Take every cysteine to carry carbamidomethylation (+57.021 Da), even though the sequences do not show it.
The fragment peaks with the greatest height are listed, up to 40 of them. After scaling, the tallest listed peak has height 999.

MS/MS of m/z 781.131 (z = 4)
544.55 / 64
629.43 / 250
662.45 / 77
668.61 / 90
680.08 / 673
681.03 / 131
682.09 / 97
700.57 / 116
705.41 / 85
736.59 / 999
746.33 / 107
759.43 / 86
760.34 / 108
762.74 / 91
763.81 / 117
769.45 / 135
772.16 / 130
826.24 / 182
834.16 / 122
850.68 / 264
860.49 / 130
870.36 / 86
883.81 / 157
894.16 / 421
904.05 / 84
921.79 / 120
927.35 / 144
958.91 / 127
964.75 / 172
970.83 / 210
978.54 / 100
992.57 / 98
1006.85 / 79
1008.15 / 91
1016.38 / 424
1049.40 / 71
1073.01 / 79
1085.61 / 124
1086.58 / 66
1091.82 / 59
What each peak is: 629.43 [y10 2+] | 680.08 [y11 2+] | 736.59 [y12 2+] | 850.68 [y14 2+] | 894.16 [y15 2+] | 958.91 [y16 2+] | 1016.38 [y17 2+] | 1073.01 [y18 2+] | 904.05 [y23 3+] | 978.54 [b9] | 826.24 [b15 2+] | 1006.85 [y17-H2O 2+] | 1008.15 [b19-H2O 2+ or y26 3+]
Suggested sequence: VLEAMGVDYIDESEVLTPADEEYHLRK [firm, 99%]
PTMs: none
Elemental formula: C137H213N33O48S
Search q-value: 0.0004
Taxon: Staphylococcus aureus
Residues the ladder does not order: V1-A4, M5-Y9, E14-V15, P18-K27

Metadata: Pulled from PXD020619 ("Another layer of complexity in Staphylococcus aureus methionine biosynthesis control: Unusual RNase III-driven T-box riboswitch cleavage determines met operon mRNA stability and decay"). Biological source: Staphylococcus aureus subsp. aureus str. Newman. Recorded for this sample: strain: Newman; material: cells; medium: chemically defined medium without methionine; treatment: methionine addition after methionine deprivation; dose: 10 mM methionine. Proteins were digested with trypsin. Expect fragment mass errors of up to 0.5 m/z.